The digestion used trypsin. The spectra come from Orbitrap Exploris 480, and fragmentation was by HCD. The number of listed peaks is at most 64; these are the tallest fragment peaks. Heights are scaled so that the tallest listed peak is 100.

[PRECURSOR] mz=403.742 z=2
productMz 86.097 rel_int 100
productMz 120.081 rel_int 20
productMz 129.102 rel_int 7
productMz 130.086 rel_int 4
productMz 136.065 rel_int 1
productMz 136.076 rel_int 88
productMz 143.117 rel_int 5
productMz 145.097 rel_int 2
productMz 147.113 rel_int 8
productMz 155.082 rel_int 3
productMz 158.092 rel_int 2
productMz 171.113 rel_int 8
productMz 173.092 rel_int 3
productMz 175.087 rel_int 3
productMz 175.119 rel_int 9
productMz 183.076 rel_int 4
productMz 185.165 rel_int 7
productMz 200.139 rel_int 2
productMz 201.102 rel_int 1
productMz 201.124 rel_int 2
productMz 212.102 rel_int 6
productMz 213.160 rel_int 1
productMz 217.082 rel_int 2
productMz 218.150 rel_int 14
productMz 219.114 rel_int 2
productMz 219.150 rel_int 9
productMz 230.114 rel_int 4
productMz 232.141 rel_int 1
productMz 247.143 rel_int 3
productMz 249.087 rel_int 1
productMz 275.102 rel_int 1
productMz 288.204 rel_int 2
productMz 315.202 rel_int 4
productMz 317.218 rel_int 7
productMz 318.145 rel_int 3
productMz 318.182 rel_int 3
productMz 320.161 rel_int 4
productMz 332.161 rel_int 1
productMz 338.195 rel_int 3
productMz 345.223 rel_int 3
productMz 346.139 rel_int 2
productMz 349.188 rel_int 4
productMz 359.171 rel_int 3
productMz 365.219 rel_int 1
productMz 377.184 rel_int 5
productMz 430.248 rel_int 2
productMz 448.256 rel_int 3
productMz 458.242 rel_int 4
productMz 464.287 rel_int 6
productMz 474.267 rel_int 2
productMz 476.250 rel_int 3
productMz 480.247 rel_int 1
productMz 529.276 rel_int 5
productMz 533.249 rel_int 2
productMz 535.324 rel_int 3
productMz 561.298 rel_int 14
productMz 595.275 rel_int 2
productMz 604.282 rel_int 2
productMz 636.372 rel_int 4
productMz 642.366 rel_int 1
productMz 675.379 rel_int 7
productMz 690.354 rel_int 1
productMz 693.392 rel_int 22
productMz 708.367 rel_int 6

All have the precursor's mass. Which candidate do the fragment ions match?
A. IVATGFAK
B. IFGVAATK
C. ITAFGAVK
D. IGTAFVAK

Answer: D
How many b and y ions does each candidate match? 5 for A, 3 for B, 4 for C and 8 for D.

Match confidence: almost certain, 99%
Matched peaks: 86.097 imm. L/I, 693.392 y7, 120.081 imm. F, 218.150 y2, 219.150 int. FV-CO, 171.113 b2, 147.113 y1, 675.379 y7-H2O, 317.218 y3, 129.102 y1-H2O, 212.102 int. GTA-H2O, 464.287 y4, 377.184 int. GTAF, 143.117 a2, 636.372 y6, 130.086 y1-NH3, 230.114 int. GTA, 320.161 int. TAF, 338.195 y7-H2O^2, 535.324 y5, 155.082 int. TA-H2O, 247.143 int. FV, 318.182 int. AFV, 173.092 int. TA, 219.114 int. AF, 200.139 y2-H2O, 201.124 y2-NH3, 145.097 int. TA-CO, 642.366 b7-H2O